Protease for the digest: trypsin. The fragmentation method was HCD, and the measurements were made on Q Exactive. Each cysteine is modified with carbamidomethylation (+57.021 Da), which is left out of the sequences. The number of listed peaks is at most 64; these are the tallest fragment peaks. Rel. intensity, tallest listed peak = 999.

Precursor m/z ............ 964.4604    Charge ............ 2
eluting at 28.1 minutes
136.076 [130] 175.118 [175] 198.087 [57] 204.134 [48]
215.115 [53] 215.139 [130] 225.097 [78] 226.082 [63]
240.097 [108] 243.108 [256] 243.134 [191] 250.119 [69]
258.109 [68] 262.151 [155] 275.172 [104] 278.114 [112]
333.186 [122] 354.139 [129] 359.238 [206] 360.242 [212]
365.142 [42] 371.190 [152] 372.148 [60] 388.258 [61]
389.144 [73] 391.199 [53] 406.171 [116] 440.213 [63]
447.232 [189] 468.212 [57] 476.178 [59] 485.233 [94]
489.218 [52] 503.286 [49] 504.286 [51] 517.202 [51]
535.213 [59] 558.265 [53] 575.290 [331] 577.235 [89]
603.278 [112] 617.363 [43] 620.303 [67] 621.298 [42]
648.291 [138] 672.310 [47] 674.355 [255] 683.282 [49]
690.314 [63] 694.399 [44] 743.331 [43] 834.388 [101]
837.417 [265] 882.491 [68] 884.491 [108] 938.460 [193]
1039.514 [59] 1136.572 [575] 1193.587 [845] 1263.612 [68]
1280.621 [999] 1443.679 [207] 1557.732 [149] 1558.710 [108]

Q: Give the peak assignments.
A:
m/z 175.118: y1 +R
m/z 262.151: y2 +S
m/z 333.186: y3 +A
m/z 447.232: y4 +N
m/z 575.290: y5 +Q
m/z 674.355: y6 +V
m/z 837.417: y7 +Y
m/z 938.460: y8 +T
m/z 1039.514: y9 +T
m/z 1136.572: y10 +P
m/z 1193.587: y11 +G
m/z 1280.621: y12 +S
m/z 1443.679: y13 +Y
m/z 1557.732: y14 +N
m/z 243.134: b2 +IE
m/z 371.190: b3 +Q
m/z 485.233: b4 +N
m/z 648.291: b5 +Y
m/z 558.265: y5-NH3
m/z 834.388: y15-H2O(2+)
m/z 468.212: b4-NH3
m/z 215.139: a2
m/z 620.303: a5
m/z 215.115: QN-CO internal
m/z 240.097: EQ-H2O internal
m/z 243.108: QN internal
m/z 250.119: NY-CO internal
m/z 258.109: EQ internal
m/z 278.114: NY internal
m/z 354.139: EQN-H2O internal
m/z 365.142: NYS internal
m/z 372.148: EQN internal
m/z 391.199: YVQ internal
m/z 406.171: QNY internal
m/z 535.213: EQNY internal
m/z 136.076: Y immonium

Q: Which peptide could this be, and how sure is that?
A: IEQNYSGPTTYVQNASR - 99%

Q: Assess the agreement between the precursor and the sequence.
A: Compared with the calculated m/z (964.4609), the error amounts to -0.5 ppm.

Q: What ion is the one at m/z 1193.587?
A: m/z 1193.587 corresponds to y11, i.e. the last 11 residues (GPTTYVQNASR), charge 1+.